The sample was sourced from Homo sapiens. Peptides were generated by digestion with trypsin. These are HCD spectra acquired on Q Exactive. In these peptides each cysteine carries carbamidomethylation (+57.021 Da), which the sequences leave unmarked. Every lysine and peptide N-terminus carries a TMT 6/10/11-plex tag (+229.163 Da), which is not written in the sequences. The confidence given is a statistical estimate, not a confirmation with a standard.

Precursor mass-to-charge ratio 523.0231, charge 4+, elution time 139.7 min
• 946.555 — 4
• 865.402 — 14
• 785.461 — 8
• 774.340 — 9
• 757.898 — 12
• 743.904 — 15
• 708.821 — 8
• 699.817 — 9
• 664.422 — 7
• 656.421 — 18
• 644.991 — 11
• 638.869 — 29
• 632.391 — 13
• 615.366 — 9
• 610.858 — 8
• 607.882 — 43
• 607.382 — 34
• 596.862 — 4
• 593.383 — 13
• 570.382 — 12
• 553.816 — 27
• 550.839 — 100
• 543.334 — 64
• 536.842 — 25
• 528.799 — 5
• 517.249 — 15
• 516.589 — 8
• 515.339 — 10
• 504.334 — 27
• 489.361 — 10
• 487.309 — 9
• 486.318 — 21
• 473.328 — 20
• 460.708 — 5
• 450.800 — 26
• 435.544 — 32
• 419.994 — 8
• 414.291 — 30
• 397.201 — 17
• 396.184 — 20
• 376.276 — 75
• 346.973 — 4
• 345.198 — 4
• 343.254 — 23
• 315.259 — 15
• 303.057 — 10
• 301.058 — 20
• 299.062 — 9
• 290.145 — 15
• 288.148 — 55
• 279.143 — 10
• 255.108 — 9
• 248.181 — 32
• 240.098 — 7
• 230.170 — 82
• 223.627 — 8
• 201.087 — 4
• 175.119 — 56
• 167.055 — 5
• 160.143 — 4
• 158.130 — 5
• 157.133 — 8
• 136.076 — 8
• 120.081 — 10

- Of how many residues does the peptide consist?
  A total of 15 residues.

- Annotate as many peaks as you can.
  230.170	tag ion
543.334	b3
175.119	y1
288.148	y4^2+
435.544	y10^3+
414.291	b2
343.254	b1
396.184	y6^2+
656.421	b4
397.201	y9^3+
517.249	y8^2+
315.259	a1
290.145	y2
865.402	y14-NH3^2+
757.898	b11^2+
279.143	y4-H2O^2+
515.339	a3
774.340	y6-NH3
708.821	y11-NH3^2+
223.627	y3^2+
785.461	b5
528.799	b7^2+
460.708	y7^2+

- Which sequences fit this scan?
  1. IAELEDRLESEERDR [0.99]

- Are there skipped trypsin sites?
  2 left uncut: after R7 and R13.

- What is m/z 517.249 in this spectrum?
  The m/z 517.249 peak is y8^2+, meaning the last 8 residues (LESEERDR), charge 2+.

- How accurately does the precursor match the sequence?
  Calculated m/z: 523.0235; error: -0.8 ppm.